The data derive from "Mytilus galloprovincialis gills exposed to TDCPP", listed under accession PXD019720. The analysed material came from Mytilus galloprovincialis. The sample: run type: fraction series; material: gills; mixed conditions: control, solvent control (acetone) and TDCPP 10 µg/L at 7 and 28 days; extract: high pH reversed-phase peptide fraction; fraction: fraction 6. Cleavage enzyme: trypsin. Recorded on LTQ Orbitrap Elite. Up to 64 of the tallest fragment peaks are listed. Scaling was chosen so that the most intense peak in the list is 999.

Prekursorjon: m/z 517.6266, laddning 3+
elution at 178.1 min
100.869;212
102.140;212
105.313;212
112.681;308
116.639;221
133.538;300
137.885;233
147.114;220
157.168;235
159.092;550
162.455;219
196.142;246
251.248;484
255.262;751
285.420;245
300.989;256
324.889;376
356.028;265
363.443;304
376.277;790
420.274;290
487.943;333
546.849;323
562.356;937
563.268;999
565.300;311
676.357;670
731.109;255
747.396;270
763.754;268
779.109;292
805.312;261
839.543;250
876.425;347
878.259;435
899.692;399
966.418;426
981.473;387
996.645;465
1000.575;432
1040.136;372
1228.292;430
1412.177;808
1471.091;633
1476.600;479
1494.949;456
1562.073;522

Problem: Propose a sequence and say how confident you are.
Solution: (+229.16)-MSDLAELWK(+229.16) [very strong]

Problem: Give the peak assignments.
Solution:
563.268	b3+
562.356	y2+
376.277	y1+
676.357	b4+
159.092	immonium W
876.425	b6+
747.396	b5+